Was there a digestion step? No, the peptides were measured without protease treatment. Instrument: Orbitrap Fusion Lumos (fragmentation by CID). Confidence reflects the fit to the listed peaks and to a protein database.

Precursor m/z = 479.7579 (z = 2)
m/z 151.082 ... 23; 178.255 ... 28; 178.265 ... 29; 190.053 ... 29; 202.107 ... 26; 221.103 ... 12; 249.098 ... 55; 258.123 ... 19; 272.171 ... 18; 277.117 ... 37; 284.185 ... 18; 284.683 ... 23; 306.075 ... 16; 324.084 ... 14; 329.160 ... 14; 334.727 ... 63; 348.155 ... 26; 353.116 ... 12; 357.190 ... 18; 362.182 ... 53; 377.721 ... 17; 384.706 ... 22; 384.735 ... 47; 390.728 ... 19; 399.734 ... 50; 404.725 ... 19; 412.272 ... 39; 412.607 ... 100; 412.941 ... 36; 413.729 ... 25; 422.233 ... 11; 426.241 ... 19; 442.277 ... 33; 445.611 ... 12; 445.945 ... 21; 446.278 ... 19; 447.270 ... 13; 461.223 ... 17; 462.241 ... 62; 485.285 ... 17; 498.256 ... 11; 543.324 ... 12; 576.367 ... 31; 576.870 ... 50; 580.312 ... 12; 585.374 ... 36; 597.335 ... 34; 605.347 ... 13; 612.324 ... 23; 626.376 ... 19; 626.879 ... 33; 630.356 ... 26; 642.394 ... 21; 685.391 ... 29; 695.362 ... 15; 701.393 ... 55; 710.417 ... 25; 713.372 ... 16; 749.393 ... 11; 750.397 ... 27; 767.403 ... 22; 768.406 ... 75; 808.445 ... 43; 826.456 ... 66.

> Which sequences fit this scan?
[Gln->pyro-Glu]-QHLLHTLN (near certain)

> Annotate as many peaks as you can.
221.103  a2+
249.098  b2+
357.190  b6++
362.182  b3+
404.725  b7-H2O++
413.729  b7++
580.312  y5-NH3+
597.335  y5+
612.324  b5+
695.362  b6-H2O+
710.417  y6+
713.372  b6+
808.445  b7-H2O+
826.456  b7+

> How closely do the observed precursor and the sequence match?
-2.1 ppm, based on a calculated m/z of 479.7589.

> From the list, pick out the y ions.
y5 and y6.